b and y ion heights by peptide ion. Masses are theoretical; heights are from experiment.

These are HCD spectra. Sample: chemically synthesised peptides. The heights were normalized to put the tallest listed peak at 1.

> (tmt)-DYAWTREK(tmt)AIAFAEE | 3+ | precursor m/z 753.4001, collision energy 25
148.0604,0.67 y1
277.1030,0.44 y2
345.1971,1.00 b1
348.1401,0.33 y3
495.2086,0.22 y4
511.7665,0.22 b6^2
566.2457,0.22 y5
576.2878,0.56 b7^2
790.4353,0.22 b9^2
846.9773,0.33 b10^2
875.9699,0.22 y13^2
882.4958,0.33 b11^2
956.0301,0.44 b12^2
957.5016,0.89 y14^2
991.5486,0.78 b13^2
1056.0699,0.56 b14^2

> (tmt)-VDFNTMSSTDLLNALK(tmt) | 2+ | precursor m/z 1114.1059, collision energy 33
329.2386,0.40 b1
376.2757,0.79 y1
444.2656,1.00 b2
489.3598,0.39 y2
560.3969,0.32 y3
591.3340,0.21 b3
674.4398,0.37 y4
705.3769,0.26 b4
787.5239,0.21 y5
806.4246,0.24 b5
900.6080,0.40 y6
937.4651,0.24 b6
1015.6349,0.09 y7
1024.4971,0.15 b7
1116.6826,0.08 y8
1212.5768,0.10 b9
1327.6038,0.41 b10
1421.7871,0.07 y11
1440.6879,0.10 b11
1522.8348,0.09 y12
1553.7719,0.12 b12

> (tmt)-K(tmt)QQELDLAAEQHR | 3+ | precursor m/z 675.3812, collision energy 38
175.1190,0.68 y1
294.2177,0.12 b1^2
312.1779,0.06 y2
358.2470,0.13 b2^2
422.2763,0.22 b3^2
440.2365,0.19 y3
486.7976,0.44 b4^2
543.3396,0.12 b5^2
569.2791,0.05 y4
587.4281,0.08 b1
600.8531,1.00 b6^2
640.3162,0.16 y5
657.3951,0.24 b7^2
692.9136,0.28 b8^2
711.3533,0.25 y6
728.4322,0.15 b9^2
792.9535,0.18 b10^2
824.4373,0.43 y7
856.9828,0.09 b11^2
925.5123,0.13 b12^2
939.4643,0.19 y8
1052.5483,0.09 y9
1181.5909,0.08 y10
1200.6989,0.04 b6
1309.6495,0.04 y11
1437.7081,0.03 y12

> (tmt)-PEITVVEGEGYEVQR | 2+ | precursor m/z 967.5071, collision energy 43
175.1190,0.66 y1
303.1775,0.12 y2
327.2230,0.03 b1
402.2459,0.29 y3
456.2656,1.00 b2
531.2885,0.03 y4
569.3496,0.34 b3
670.3973,0.46 b4
694.3519,0.04 y5
769.4657,0.32 b5
868.5341,0.15 b6
937.4374,0.17 y8
997.5767,0.07 b7
1054.5981,0.04 b8
1066.4800,0.03 y9
1165.5483,0.03 y10
1183.6407,0.02 b9
1240.6622,0.03 b10
1264.6168,0.02 y11
1365.6644,0.02 y12

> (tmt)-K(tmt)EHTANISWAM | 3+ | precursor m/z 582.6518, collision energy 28
150.0583,0.38 y1
221.0954,0.31 y2
294.2177,0.01 b1^2
407.1747,0.04 y3
427.2684,0.03 b3^2
477.7923,0.02 b4^2
513.3109,0.07 b5^2
570.3323,0.34 b6^2
626.8743,0.49 b7^2
670.3903,1.00 b8^2
763.4300,0.22 b9^2
798.9485,0.22 b10^2

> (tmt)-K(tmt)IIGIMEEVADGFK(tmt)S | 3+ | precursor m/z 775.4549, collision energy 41
294.2177,0.22 b1^2
350.7597,0.31 b2^2
407.3018,0.36 b3^2
435.8125,1.00 b4^2
463.3078,0.27 y2
492.3545,0.66 b5^2
557.8748,0.43 b6^2
587.4281,0.27 b1
610.3762,0.08 y3
622.3961,0.52 b7^2
667.3976,0.56 y4
686.9174,0.43 b8^2
700.5121,0.16 b2
736.4515,0.04 b9^2
771.9701,0.02 b10^2
782.4246,0.22 y5
813.5963,0.12 b3
853.4617,0.30 y6
857.9943,0.02 b12^2
870.6177,0.23 b4
952.5301,0.08 y7
983.7018,0.15 b5
1081.5728,0.04 y8
1114.7422,0.05 b6
1210.6154,0.02 y9
1243.7848,0.04 b7
1372.8274,0.04 b8

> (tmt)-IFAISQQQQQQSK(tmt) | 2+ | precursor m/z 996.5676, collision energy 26
343.2543,0.71 b1
376.2757,0.36 y1
463.3078,0.44 y2
490.3227,0.43 b2
561.3598,0.75 b3
591.3663,0.32 y3
659.8492,0.03 y9^2
674.4438,1.00 b4
716.3913,0.02 y10^2
719.4249,0.32 y4
761.4759,0.30 b5
825.4441,0.08 y12^2
847.4835,0.28 y5
889.5345,0.24 b6
975.5421,0.33 y6
1017.5930,0.26 b7
1103.6007,0.32 y7
1145.6516,0.18 b8
1231.6592,0.20 y8
1273.7102,0.15 b9
1318.6913,0.74 y9
1401.7688,0.11 b10
1431.7753,0.25 y10
1502.8124,0.19 y11
1529.8274,0.11 b11
1616.8594,0.06 b12
1649.8809,0.26 y12

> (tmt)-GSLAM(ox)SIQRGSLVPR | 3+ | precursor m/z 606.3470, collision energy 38
175.1190,0.75 y1
272.1717,1.00 y2
374.2237,0.25 b2
487.3078,0.50 b3
513.3143,0.50 y9^2
556.8304,0.25 y10^2
558.3448,1.00 b4
628.3777,1.00 y6

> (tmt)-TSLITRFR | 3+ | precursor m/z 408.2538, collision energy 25
175.1190,0.24 y1
239.6479,0.02 y3^2
290.1717,0.04 y4^2
322.1874,0.14 y2
331.2179,0.02 b1
346.7137,0.04 y5^2
403.2558,0.05 y6^2
418.2499,0.40 b2
446.7718,0.07 y7^2
451.2870,0.32 b6^2
478.2885,0.03 y3
524.8213,0.21 b7^2
531.3340,1.00 b3
579.3362,0.11 y4
644.4180,0.16 b4
692.4202,0.03 y5
745.4657,0.02 b5